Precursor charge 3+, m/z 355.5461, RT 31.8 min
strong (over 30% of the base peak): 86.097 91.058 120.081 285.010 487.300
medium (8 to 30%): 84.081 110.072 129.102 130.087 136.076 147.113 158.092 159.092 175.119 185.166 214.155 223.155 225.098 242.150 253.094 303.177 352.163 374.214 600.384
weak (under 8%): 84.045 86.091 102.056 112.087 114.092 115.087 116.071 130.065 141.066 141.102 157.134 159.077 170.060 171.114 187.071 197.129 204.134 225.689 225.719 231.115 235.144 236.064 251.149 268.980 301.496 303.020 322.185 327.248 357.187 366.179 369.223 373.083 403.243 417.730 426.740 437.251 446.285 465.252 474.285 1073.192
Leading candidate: LVDHILAGAR (very strong)
Modifications: none | Molecular formula: C47H81N15O13 | Calculated mass: 1063.6138 Da | Mass error: +2.5 ppm | Bond coverage: 7 of 9 | Source protein: Carminomycin 4-O-methyltransferase DnrK (dnrK, Q06528) | Position in protein: 40-49 | Taxon: Streptomyces peucetius | Stretches of unproven order: L1-V2, G8-A9
Marked peaks: [(86.097, "Imm-L/I"), (487.300, "y5"), (110.072, "Imm-H"), (175.119, "y1"), (600.384, "y6"), (374.214, "y4"), (185.166, "a2"), (352.163, "int VDH"), (242.150, "int LAG"), (158.092, "y1-NH3"), (303.177, "y3"), (369.223, "y7++"), (437.251, "a4"), (112.087, "Imm-R-NH3"), (366.179, "int DHI"), (357.187, "y4-NH3"), (465.252, "b4"), (426.740, "y8++"), (417.730, "y8-H2O++")]

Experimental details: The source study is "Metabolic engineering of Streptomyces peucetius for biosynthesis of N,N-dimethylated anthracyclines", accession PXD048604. The sample material stems from Streptomyces peucetius subsp. caesius. Digestion of the proteins employed trypsin. The fragmentation method was HCD, and the measurements were made on Q Exactive HF.